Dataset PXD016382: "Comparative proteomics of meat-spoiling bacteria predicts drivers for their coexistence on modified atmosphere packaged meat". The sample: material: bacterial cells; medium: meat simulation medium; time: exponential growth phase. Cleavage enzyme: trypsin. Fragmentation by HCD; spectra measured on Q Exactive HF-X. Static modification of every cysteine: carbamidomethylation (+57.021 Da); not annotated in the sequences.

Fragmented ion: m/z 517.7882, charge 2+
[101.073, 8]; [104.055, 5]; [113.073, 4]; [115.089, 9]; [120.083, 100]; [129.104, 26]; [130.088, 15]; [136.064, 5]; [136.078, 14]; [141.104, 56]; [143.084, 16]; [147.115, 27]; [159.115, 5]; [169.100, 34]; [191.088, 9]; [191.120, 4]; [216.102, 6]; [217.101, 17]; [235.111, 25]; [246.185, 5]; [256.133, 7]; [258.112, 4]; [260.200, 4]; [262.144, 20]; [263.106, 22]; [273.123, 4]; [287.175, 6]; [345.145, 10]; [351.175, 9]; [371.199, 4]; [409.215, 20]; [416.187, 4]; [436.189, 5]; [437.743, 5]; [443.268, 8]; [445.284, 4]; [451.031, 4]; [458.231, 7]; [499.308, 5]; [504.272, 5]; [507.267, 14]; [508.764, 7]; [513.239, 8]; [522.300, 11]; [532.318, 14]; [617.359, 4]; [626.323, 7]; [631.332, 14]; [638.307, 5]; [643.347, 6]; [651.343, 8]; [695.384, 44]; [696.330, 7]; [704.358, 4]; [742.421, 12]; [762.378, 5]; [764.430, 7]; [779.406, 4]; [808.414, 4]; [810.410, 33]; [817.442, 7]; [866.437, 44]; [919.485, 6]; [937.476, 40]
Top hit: AAQFIEEVK
Assignment confidence: 99%
Modified residues: none
Intensity explained: 26%
Bonds covered: 6 of 8
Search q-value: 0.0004
Observed mass: 1033.562 Da
Stretches of unproven order: none
Assigned peaks:
101.07: immonium Q
115.09: a2+
120.08: immonium F
129.10: y1-H2O+
130.09: y1-NH3+
143.08: b2+
147.12: y1+
246.19: y2+
437.74: y7-H2O++
504.27: y4+
617.36: y5+
764.43: y6+